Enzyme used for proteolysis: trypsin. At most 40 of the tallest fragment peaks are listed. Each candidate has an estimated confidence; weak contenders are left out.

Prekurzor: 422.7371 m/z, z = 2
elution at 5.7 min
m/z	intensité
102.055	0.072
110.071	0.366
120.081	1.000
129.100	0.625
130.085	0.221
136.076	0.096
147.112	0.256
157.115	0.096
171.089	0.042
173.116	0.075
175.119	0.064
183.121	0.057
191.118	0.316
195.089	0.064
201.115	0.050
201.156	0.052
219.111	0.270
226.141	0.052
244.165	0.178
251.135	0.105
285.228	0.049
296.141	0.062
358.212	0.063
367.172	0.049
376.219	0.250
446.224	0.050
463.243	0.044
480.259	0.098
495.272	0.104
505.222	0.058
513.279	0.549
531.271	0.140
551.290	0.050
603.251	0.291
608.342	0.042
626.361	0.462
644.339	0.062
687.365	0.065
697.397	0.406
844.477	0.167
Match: FALHGTAK, very strong
Calculated mass: 843.4603 Da
Error: -0.8 ppm
Explained intensity: 70%
Bond coverage: 5 of 7
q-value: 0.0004
Order taken from the database: G5-A7
Marked peaks:
m/z 110.071: immonium H
m/z 120.081: immonium F
m/z 129.100: y1-H2O
m/z 130.085: y1-NH3
m/z 147.112: y1
m/z 191.118: a2
m/z 195.089: int. HG
m/z 219.111: b2
m/z 358.212: y4-H2O
m/z 367.172: int. HGTA
m/z 376.219: y4
m/z 495.272: y5-H2O
m/z 513.279: y5
m/z 626.361: y6
m/z 697.397: y7